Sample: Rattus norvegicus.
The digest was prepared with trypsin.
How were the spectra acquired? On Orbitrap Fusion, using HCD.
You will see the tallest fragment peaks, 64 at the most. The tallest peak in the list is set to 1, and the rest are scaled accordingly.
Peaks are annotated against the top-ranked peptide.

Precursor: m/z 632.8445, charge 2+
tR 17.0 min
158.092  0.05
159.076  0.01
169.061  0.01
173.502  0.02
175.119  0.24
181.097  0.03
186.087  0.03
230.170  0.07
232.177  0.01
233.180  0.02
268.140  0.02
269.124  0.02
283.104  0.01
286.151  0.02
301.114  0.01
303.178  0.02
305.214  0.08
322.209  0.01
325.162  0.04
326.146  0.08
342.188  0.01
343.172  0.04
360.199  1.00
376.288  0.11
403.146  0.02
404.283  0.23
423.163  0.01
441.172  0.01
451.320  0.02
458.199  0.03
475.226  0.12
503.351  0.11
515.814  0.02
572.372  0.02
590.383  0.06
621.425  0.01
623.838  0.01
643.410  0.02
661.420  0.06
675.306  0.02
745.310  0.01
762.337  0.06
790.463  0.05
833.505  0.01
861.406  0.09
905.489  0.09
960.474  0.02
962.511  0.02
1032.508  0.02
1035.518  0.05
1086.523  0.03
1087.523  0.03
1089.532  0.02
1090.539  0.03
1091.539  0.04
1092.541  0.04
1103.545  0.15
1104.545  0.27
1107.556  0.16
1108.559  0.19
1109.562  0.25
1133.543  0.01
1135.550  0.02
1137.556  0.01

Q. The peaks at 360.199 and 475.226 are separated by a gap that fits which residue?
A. The gap is 115.027, which matches aspartate (D), residue mass 115.027.

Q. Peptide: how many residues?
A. 9 amino acid residues.

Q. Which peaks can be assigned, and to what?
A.
360.20: y3
175.12: y1
404.28: b1
475.23: y4
503.35: b2
376.29: a1
905.49: b6
861.41: y8
305.21: tag ion
661.42: b4
590.38: b3
762.34: y7
790.46: b5
158.09: y1-NH3
343.17: y3-NH3
458.20: y4-NH3
186.09: internal GQ
286.15: y2-NH3
675.31: y6
962.51: b7
572.37: b3-H2O
303.18: y2
403.15: internal SAED
643.41: b4-H2O
623.84: precursor-H2O^2+
301.11: internal DGQ
745.31: y7-NH3
342.19: y3-H2O
159.08: internal SA

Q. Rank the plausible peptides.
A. [TMTpro]-VVSAEDGQR [99%]

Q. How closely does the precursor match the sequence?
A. The m/z should be 632.8445 in theory, so the error is +0.1 ppm.

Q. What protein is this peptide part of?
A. GTP-binding protein Rab-3D (Rab3d, Q63942), residues 144 to 152.

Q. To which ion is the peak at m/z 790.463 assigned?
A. You are looking at b5 at m/z 790.463, which corresponds to the first 5 residues (VVSAE), charge 1+.

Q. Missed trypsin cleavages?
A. No site was missed.